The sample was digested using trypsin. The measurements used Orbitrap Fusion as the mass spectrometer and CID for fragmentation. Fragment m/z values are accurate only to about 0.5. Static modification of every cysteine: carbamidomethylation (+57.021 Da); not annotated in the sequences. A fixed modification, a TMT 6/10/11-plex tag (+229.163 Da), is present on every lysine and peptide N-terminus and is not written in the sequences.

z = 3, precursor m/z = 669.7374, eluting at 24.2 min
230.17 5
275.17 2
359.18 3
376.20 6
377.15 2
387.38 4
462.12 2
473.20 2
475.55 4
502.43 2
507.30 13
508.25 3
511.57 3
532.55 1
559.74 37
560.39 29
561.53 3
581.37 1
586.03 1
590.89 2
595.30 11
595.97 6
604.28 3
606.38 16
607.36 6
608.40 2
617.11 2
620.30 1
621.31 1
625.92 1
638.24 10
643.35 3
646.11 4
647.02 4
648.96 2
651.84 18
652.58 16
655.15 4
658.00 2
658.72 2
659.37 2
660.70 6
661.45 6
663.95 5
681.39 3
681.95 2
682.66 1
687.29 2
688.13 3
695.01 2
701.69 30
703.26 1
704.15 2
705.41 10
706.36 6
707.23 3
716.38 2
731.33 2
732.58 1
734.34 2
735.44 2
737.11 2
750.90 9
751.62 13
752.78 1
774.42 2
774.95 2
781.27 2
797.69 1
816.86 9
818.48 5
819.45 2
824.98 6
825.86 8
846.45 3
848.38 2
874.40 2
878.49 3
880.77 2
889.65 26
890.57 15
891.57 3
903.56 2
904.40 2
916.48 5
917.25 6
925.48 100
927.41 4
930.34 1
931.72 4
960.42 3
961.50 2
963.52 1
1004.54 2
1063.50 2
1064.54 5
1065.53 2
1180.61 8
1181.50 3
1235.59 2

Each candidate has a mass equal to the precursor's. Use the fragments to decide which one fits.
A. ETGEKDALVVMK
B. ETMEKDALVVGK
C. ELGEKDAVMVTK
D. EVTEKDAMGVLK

The answer is A. Match counts for b and y ions: 19 for A, 8 for B, 8 for C and 8 for D.

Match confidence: firm
Peak assignments:
376.20: y(1)
507.30: y(2)
606.38: y(3)
705.41: y(4)
818.48: y(5)
889.65: y(6)
681.39: y(8)²⁺
824.98: y(11)²⁺
559.74: b(6)²⁺
595.30: b(7)²⁺
651.84: b(8)²⁺
701.69: b(9)²⁺
750.90: b(10)²⁺
816.86: b(11)²⁺
377.15: y(1)+i
508.25: y(2)+i
607.36: y(3)+i
819.45: y(5)+i
890.57: y(6)+i